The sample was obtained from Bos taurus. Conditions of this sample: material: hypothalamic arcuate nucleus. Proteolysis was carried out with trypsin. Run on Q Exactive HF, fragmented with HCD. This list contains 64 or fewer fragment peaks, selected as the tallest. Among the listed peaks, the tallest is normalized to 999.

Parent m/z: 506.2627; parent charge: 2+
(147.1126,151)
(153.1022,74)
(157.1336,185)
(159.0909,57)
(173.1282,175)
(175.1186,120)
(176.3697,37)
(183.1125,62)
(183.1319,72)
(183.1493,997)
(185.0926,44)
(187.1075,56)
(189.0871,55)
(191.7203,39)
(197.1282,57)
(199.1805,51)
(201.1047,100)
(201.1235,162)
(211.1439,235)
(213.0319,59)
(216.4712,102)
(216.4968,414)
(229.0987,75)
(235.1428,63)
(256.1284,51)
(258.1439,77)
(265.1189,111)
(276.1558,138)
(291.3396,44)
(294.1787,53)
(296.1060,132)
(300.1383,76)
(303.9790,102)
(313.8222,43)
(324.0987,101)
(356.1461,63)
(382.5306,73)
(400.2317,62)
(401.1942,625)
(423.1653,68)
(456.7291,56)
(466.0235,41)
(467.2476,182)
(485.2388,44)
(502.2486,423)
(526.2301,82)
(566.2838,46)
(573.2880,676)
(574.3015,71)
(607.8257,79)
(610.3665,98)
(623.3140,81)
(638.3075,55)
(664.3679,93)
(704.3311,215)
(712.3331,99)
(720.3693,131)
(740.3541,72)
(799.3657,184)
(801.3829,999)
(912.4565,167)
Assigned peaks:
147.11 → y1
276.16 → y2
502.25 → y4
573.29 → y5
704.33 → y6
801.38 → y7
401.19 → y7²⁺
211.14 → b2
258.14 → y2-H2O
183.15 → a2
201.10 → PM-CO internal
229.10 → PM internal
300.14 → PMA internal
356.15 → PEE internal
526.23 → PMAPE internal
First choice: PLPMAPEEK, probability 0.99
Formula: C45H74N10O14S | Theoretical neutral mass: 1010.5107 Da | Precursor error: +0.2 ppm | Intensity explained: 54% | Cleavages seen: 6 of 8 | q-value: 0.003 | From protein: Serine/threonine-protein kinase PAK 3 (PAK3, A0A3Q1LSY0) | Neutral mass: 1010.511 Da | Residues whose order the peaks leave open: P1-L2, P6-E7